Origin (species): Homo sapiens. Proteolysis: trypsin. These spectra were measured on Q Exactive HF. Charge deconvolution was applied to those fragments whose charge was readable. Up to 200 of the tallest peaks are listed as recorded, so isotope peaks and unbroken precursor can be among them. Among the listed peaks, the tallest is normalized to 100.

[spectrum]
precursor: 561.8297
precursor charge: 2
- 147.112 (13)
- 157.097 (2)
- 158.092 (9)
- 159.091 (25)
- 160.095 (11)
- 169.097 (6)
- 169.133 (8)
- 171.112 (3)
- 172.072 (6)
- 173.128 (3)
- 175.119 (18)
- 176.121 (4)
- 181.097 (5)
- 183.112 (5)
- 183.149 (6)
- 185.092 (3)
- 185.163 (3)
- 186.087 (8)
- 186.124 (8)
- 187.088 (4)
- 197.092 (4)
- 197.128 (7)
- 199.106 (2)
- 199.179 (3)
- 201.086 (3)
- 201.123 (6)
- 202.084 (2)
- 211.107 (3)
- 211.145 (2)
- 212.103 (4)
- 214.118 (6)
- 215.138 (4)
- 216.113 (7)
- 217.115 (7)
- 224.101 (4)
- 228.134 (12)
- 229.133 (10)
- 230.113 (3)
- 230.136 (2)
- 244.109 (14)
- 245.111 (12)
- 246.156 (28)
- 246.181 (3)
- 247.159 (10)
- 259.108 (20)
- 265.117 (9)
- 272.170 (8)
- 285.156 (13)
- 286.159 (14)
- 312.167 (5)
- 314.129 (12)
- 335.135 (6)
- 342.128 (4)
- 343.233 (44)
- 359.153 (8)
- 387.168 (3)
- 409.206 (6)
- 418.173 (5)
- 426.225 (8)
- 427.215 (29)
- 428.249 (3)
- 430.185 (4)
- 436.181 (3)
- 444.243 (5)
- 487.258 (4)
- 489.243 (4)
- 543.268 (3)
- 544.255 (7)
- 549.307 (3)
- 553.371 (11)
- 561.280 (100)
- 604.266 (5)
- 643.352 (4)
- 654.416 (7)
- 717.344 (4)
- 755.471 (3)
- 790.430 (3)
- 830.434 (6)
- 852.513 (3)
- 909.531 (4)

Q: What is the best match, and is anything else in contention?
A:
1. VNGPTTPIPVK (0.99)

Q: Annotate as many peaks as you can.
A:
  147.112 y1
  246.181 y2
  343.233 y3
  553.371 y5
  654.416 y6
  755.471 y7
  852.513 y8
  909.531 y9
  214.118 b2
  197.092 b2-17
  186.124 a2

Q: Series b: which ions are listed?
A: b2.

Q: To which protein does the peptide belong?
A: Pyruvate carboxylase, mitochondrial (PC, P11498), residues 509 to 519.

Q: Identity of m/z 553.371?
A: The peak at m/z 553.371 belongs to y5, i.e. the last 5 residues (PIPVK), charge 1+.